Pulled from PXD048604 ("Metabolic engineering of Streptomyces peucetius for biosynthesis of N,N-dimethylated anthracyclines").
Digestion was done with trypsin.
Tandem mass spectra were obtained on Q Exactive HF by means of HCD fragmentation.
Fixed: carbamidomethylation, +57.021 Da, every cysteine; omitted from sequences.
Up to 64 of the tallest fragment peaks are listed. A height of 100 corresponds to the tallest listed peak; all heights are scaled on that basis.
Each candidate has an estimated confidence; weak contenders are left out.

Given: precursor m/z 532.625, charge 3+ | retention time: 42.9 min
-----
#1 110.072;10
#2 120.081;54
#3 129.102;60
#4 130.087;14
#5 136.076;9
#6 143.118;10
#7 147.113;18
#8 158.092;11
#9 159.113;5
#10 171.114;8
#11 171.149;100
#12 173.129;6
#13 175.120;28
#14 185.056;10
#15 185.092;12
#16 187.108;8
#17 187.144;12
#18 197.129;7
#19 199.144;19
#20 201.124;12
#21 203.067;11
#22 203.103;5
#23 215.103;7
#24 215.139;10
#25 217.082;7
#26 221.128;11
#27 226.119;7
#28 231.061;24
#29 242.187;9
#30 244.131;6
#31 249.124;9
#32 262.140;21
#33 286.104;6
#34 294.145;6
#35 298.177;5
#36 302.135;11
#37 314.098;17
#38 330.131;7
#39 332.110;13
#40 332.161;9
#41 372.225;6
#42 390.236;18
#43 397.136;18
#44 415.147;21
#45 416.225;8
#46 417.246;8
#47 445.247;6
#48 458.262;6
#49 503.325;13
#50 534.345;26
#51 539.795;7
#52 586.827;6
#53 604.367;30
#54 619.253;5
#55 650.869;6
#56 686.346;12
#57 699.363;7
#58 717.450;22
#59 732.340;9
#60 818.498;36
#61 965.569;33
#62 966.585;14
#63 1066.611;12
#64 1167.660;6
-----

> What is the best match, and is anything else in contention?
{"VVDDTTFTITLKDK": "firm"}

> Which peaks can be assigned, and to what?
{"a(2)": 171.15, "y(1)-18": 129.10, "Imm-F": 120.08, "y(7)": 818.50, "y(8)": 965.57, "y(5)": 604.37, "int. DD": 231.06, "y(6)": 717.45, "y(2)": 262.14, "b(2)": 199.14, "y(1)": 147.11, "y(3)": 390.24, "int. DDT-18": 314.10, "y(1)-17": 130.09, "int. DDT": 332.11, "y(9)": 1066.61, "int. TT-18": 185.09, "int. TI-28": 187.14, "int. DD-28": 203.07, "int. TF-28": 221.13, "int. TI": 215.14, "int. LK": 242.19, "int. TF": 249.12, "y(3)-17^2+": 187.11, "int. VDD": 330.13, "int. DT": 217.08, "int. TI-18": 197.13, "int. VD": 215.10, "y(12)^2+": 699.36, "y(10)": 1167.66, "y(2)-18": 244.13, "int. TLKD": 458.26, "y(3)-18": 372.23, "int. TT": 203.10}

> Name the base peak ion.
The peak at m/z 171.149 is the ion a(2), which here means the first 2 residues (VV), charge 1+, minus CO.

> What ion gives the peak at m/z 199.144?
You are looking at b(2) at m/z 199.144, which corresponds to the first 2 residues (VV), charge 1+.